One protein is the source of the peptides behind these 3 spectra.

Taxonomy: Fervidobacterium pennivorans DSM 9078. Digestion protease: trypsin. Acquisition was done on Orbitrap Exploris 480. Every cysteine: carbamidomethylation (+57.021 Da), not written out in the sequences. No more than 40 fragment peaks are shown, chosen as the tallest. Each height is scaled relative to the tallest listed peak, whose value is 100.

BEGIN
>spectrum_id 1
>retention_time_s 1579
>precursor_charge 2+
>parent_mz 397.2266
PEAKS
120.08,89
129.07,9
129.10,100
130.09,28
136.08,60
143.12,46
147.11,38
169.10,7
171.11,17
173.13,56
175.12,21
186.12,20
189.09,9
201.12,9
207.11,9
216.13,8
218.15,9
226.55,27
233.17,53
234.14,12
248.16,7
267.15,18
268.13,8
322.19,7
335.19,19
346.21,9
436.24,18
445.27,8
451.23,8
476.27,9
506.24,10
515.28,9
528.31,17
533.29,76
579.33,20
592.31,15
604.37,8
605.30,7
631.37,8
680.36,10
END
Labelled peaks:
120.08	imm. F
129.10	y1-H2O
130.09	y1-NH3
147.11	y1
233.17	a2
248.16	y2
267.15	y5^2+
335.19	y3
436.24	y4
515.28	y5-H2O
533.29	y5
680.36	y6
Sequence: IFPTSTK [0.99]

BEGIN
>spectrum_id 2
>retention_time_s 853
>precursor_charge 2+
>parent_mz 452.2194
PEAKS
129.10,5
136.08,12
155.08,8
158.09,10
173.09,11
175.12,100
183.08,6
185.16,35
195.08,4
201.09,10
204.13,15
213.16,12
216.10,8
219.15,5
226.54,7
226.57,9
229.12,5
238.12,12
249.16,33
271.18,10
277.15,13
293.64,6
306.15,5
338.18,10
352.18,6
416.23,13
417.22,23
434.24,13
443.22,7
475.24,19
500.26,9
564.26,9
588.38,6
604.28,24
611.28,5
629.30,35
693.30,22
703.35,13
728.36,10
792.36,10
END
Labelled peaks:
136.08	imm. Y
158.09	y1-NH3
173.09	a2
175.12	y1
183.08	b2-H2O
201.09	b2
229.12	int. VE
293.64	y4-H2O^2+
338.18	y2
352.18	y5^2+
443.22	parent-H2O^2+
475.24	y3
604.28	y4
703.35	y5
Sequence: EAVEHYR [0.99]

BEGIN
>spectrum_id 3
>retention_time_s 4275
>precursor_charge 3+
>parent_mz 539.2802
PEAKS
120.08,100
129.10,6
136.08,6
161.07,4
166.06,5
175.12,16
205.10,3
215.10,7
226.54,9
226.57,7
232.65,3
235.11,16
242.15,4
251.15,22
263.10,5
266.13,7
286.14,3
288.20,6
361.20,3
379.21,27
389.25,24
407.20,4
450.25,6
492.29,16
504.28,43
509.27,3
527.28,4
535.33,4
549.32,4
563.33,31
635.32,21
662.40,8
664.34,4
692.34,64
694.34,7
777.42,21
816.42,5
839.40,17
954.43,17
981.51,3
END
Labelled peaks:
120.08	imm. F
175.12	y1
205.10	int. FG
215.10	int. VD
235.11	int. DF-CO
242.15	int. QL
251.15	b2
263.10	int. DF
266.13	int. HQ
286.14	int. AVD
288.20	y2
361.20	b3-H2O
379.21	b3
389.25	y3
450.25	int. HQLA
492.29	b4
504.28	y4
535.33	a5
563.33	b5
635.32	y5
662.40	b6
692.34	y6
777.42	b7
839.40	y7
954.43	y8
981.51	b9
Sequence: IHQLAVDFGMDTLR [0.99]

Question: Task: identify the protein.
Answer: Beta-glucosidase/6-phospho-beta-glucosidase/beta-galactosidase (Ferpe_1843, H9UEF1).

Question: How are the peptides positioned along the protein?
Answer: IHQLAVDFGMDTLR (67-80), IFPTSTK (88-94), EAVEHYR (113-119).

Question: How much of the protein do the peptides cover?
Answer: Residues covered: 28; residues in the protein: 465; coverage: 6%.